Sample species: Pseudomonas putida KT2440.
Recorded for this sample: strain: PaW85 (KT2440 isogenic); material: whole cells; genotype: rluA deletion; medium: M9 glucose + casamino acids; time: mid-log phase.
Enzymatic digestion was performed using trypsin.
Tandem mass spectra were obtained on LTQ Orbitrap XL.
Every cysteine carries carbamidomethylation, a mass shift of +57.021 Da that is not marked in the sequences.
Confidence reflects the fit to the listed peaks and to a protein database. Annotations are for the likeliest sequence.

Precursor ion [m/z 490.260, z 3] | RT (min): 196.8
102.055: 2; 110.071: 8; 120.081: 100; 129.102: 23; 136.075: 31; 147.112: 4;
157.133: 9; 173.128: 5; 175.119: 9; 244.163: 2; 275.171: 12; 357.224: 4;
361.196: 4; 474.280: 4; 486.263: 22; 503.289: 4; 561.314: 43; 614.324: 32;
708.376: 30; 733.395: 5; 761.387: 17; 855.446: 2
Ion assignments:
immonium F 120.081
y4 561.314
b5 614.324
y5 708.376
b4 486.263
b6 761.387
y1 175.119
a6 733.395
y3 474.280
b3 357.224
y2 361.196
y6 855.446
immonium E 102.055
Call: RTVEQFFSLWR (confidence 99%)
Chemical formula: C69H101N19O17; Theoretical neutral mass: 1467.7623 Da; Share of listed intensity explained: 74%; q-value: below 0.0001; Observed mass: 1467.758 Da; Residues whose order the peaks leave open: R1-V3